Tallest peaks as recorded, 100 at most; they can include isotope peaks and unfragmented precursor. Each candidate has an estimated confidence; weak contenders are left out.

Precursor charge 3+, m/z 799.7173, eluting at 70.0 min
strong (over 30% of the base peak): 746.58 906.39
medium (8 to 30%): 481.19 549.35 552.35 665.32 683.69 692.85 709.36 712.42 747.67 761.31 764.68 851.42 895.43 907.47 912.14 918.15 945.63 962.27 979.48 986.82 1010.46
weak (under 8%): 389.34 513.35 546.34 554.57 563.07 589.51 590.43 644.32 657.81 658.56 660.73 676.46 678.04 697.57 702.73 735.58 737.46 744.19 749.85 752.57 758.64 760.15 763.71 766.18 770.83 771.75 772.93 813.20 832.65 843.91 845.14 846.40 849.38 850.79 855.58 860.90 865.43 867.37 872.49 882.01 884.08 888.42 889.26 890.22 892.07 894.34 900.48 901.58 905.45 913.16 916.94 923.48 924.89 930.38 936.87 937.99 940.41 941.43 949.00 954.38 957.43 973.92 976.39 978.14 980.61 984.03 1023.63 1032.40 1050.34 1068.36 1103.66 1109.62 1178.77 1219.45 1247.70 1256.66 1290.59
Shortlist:
* DFYHDLDPSEAKQWLYLEK (0.99)
Mods: none | Monoisotopic mass: 2396.1325 Da | Share of listed intensity explained: 39% | Source protein: Heat shock 70 kDa protein 12A (Hspa12a, Q8K0U4) | Residues: 120-138 | Species: Mus musculus | Order not shown by the fragments: D5-D7, P8-E10, Y16-K19
Peak identities: 746.58 [y12²⁺], 906.39 [b7], 986.82 [y16²⁺], 979.48 [y7], 918.15 [y15²⁺], 851.42 [y6], 907.47 [b7 13C], 761.31 [y18³⁺], 552.35 [y4], 712.42 [y17³⁺], 665.32 [y5], 980.61 [y7 13C], 1219.45 [b10], 1290.59 [b11]

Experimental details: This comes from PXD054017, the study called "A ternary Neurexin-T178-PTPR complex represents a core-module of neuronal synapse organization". The study covers Mus musculus and Rattus norvegicus. Sample conditions: material: brain membrane fraction; treatment: affinity purification with anti-GBRG2; method: Orbitrap Elite, CID top10. The proteins underwent trypsin digestion. Fragment masses are of low resolution, good to about 0.5 m/z.